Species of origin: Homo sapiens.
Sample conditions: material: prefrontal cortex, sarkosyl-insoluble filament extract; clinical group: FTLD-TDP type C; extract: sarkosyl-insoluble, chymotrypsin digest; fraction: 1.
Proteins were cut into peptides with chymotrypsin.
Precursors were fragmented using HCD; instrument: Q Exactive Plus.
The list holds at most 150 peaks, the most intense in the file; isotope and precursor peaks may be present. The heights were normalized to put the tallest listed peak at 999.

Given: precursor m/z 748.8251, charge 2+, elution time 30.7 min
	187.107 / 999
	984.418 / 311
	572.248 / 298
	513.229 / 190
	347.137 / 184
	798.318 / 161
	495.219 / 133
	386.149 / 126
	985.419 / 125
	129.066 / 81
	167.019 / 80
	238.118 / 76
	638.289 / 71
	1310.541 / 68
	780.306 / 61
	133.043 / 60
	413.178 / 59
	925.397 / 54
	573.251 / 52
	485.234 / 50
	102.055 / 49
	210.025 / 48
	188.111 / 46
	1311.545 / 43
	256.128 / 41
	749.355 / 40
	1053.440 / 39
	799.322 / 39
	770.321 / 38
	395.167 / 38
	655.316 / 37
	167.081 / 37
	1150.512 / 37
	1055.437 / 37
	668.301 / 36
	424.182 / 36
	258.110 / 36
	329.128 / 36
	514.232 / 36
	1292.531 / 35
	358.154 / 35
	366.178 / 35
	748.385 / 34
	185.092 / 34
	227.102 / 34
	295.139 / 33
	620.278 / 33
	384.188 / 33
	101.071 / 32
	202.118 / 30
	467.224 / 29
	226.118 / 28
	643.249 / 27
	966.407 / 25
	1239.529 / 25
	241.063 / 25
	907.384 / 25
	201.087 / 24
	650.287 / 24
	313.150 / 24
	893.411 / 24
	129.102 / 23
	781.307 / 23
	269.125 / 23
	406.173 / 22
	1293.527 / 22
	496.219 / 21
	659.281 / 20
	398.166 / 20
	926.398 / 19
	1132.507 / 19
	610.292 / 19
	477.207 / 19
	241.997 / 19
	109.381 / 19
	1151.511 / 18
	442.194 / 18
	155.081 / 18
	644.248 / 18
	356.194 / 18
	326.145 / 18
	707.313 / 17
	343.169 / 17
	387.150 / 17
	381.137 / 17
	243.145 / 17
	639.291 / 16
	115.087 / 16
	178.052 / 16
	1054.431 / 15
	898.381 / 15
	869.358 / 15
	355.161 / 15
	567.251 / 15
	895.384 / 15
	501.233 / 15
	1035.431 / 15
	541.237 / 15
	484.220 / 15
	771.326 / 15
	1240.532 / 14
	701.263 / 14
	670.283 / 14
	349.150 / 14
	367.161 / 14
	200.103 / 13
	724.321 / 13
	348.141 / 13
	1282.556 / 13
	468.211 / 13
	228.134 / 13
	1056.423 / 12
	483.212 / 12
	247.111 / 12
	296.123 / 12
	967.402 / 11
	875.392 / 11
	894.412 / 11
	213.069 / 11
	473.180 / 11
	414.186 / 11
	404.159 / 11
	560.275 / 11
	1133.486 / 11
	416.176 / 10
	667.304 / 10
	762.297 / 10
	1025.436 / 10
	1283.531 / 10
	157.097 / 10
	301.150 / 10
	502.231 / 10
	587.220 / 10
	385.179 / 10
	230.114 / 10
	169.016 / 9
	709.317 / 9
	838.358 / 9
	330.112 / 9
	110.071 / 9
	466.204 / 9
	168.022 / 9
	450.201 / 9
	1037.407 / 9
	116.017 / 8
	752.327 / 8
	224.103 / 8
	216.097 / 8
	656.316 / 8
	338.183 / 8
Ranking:
1. GAEPSAPGGGGSPGAC[+57.0215]PA | 99%
Formula: C60H93N19O24S; Precursor error: -0.3 ppm; Bond coverage: 11 of 17; From protein: Reticulon-3 (RTN3, O95197); Species: Homo sapiens; Measured neutral mass: 1495.636 Da; Peptide ends: one end was not made by the enzyme
Identified fragments: 101.071 a2, 102.055 imm E, 129.066 b2, 133.043 imm C(cam), 155.081 int. PG, 157.097 int. PS-CO, 167.081 int. PS-H2O, 185.092 int. PS, 187.107 y2, 188.111 y2 M+1, 201.087 int. AE, 226.118 int. APG, 227.102 int. EP, 230.114 a3, 238.118 int. PSA-H2O, 256.128 int. PSA, 258.110 b3, 269.125 int. PGGG, 313.150 int. SAPG, 326.145 int. PGGGG, 329.128 y3-H2O, 347.137 y3, 348.141 y3 M+1, 355.161 b4, 386.149 int. PGAC[+57.0215], 387.150 int. PGAC[+57.0215] M+1, 413.178 int. PGGGGS, 424.182 b5-H2O, 442.194 b5, 467.224 int. PSAPGG, 485.234 a6, 495.219 b6-H2O, 496.219 b6-H2O M+1, 513.229 b6, 514.232 b6 M+1, 572.248 y6, 573.251 y6 M+1, 659.281 y7, 667.304 b8, 724.321 b9, 869.358 y11-H2O, 907.384 b12-H2O, 925.397 b12, 926.398 b12 M+1, 966.407 y12-H2O, 967.402 y12-H2O M+1, 984.418 y12, 985.419 y12 M+1, 1132.507 b15-H2O, 1150.512 b15, 1151.511 b15 M+1, 1239.529 y15, 1240.532 y15 M+1, 1292.531 b16-H2O, 1293.527 b16-H2O M+1, 1310.541 b16, 1311.545 b16 M+1